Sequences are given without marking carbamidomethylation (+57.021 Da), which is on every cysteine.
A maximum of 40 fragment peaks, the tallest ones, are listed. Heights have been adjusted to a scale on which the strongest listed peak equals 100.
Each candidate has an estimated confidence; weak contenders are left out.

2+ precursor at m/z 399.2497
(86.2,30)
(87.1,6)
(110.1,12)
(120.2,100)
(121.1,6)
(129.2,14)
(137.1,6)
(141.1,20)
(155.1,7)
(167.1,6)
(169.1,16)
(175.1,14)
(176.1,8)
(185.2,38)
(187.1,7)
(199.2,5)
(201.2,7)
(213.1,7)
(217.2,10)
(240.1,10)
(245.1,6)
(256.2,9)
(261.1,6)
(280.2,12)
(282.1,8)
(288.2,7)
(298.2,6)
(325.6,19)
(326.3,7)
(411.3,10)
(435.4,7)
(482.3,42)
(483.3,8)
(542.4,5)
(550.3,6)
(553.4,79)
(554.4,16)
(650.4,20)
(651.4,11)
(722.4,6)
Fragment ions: 86.2: imm(L/I); 167.1: y1-H2O; 185.2: y1; 217.2: a2; 245.1: b2; 280.2: y2-H2O; 288.2: a3; 325.6: y6^2; 411.3: y3; 482.3: y4; 553.4: y5; 554.4: y5 iso1; 650.4: y6; 651.4: y6 iso1
Best candidate: FPAAILR(+10) (99%)
Chemical formula: C32[13C]6H62N6[15N]4O8; Theoretical neutral mass: 796.4835 Da; Explained intensity: 49%

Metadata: The specimen is from Homo sapiens. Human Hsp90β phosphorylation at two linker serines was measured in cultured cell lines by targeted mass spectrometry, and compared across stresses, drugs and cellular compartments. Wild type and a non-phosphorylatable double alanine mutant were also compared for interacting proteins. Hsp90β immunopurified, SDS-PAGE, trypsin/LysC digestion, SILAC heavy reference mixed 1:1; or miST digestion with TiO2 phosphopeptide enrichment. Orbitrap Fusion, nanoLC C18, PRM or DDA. Analysis was carried out on Orbitrap Fusion. Fragment tolerance: 0.5 m/z.